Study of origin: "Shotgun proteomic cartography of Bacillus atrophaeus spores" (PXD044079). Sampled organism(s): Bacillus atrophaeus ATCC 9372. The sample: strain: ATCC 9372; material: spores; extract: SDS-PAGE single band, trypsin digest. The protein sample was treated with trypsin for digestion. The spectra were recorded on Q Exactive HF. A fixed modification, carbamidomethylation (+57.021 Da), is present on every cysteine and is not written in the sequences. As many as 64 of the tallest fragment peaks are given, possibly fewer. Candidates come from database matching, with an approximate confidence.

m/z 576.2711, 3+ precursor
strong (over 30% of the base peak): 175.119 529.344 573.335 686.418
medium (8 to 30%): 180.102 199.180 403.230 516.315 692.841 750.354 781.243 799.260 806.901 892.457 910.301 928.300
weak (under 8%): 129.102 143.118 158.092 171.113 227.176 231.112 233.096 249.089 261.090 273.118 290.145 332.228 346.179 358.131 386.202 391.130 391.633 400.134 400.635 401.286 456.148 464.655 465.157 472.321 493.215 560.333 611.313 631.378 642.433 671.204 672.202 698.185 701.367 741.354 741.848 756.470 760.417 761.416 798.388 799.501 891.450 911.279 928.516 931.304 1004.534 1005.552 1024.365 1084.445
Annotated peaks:
143.118 internal LG-CO
158.092 y1-NH3+
171.113 internal LG
175.119 y1+
199.180 internal LL-CO
227.176 internal LL
273.118 y2-NH3+
290.145 y2+
386.202 y3-NH3+
403.230 y3+
516.315 y4+
573.335 y5+
671.204 b5+
686.418 y6+
781.243 b6-H2O+
799.260 b6+
799.501 y7+
911.279 b7-NH3+
928.300 b7+
1024.365 b8-NH3+
Best hit: QFVQDQELLGILDR + an iron(III) ion in place of three protons (+52.911 Da) (site open)
Probability correct: 0.90
Organism: Bacillus atrophaeus